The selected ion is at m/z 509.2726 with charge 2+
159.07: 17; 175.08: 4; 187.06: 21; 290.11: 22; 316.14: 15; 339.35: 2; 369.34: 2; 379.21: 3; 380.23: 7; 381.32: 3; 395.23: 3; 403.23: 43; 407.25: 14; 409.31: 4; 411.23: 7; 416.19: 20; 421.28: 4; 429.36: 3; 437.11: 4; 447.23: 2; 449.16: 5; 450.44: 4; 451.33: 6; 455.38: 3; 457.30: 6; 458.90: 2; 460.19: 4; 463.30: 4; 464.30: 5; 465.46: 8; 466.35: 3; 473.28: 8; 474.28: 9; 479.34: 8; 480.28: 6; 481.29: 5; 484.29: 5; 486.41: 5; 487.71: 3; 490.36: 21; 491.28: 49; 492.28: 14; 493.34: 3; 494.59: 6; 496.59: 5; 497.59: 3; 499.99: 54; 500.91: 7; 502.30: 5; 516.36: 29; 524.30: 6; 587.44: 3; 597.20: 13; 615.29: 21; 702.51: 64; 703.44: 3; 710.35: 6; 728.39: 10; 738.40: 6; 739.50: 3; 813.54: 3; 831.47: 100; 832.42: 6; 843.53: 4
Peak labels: 175.08 -> y1 +R, 290.11 -> y2 +D, 403.23 -> y3 +L, 516.36 -> y4 +L, 702.51 -> y5 +W, 831.47 -> y6 +E, 416.19 -> y6^2+, 187.06 -> b2 +SV, 316.14 -> b3 +E, 502.30 -> b4 +W, 615.29 -> b5 +L, 728.39 -> b6 +L, 843.53 -> b7 +D, 407.25 -> y6-H2O^2+, 484.29 -> b4-H2O, 597.20 -> b5-H2O, 710.35 -> b6-H2O, 474.28 -> a4, 499.99 -> precursor-H2O^2+, 703.44 -> y5 iso1, 832.42 -> y6 iso1
Interpretation: SVEWLLDR
How sure: high, 99%
Modifications: none | Molecular formula: C46H72N12O14 | Calculated monoisotopic mass: 1016.5291 Da | Share of listed intensity explained: 63% | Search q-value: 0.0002 | Precursor neutral mass: 1016.531 Da

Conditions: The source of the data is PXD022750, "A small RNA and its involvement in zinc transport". Organism: Haloferax volcanii. Cells lysed by sonication; cytosolic and membrane fractions separated by ultracentrifugation; 20 µg protein by 1D SDS-PAGE, 10 gel slices, in-gel trypsin digestion; C18 nano-LC (EASY-nLC II), 86 min gradient, LTQ Orbitrap Velos Pro, label-free. The sample: strain: H66; genotype: wild type; material: cells; extract: cytosolic fraction; medium: Hv-Ca medium with uracil; time: exponential phase (OD650 0.6-0.74). Proteins were digested with trypsin. Fragmentation by CID; spectra measured on LTQ Orbitrap Velos. Expect fragment mass errors of up to 0.5 m/z.